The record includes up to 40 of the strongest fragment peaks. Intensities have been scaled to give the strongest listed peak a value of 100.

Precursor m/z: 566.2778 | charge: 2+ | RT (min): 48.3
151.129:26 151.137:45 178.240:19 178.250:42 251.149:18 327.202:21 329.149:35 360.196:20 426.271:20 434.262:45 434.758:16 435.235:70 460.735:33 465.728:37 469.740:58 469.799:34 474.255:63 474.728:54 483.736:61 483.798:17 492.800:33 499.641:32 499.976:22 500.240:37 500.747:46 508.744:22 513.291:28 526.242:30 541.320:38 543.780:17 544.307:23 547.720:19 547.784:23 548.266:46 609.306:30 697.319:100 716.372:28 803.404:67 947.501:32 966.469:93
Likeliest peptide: SPHLPPSSYF
Estimated probability: 90%
Error: +1.2 ppm; Intensity explained: 34%; Bond coverage: 4 of 9; Neutral mass: 1130.541 Da; Order not fixed by the main ion series: S1-L4, P5-S7
Identified fragments: {"y2": 329.149, "b4": 435.235, "b9-H2O++": 474.728, "b9++": 483.736, "y6": 697.319, "b7": 716.372, "b8": 803.404, "b9": 966.469}

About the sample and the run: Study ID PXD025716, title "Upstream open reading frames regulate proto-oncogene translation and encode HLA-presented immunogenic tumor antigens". Material from Homo sapiens was analysed. Sample conditions: material: CD34-enriched hematopoietic progenitor cells from mobilized blood; clinical group: benign (no hematological malignancy); extract: HLA class I peptides (W6/32 immunoaffinity); method: nano-LC-MS/MS, Orbitrap Fusion Lumos, CID, positive. No protease digestion was performed before the peptides were measured. Fragmentation was carried out by CID.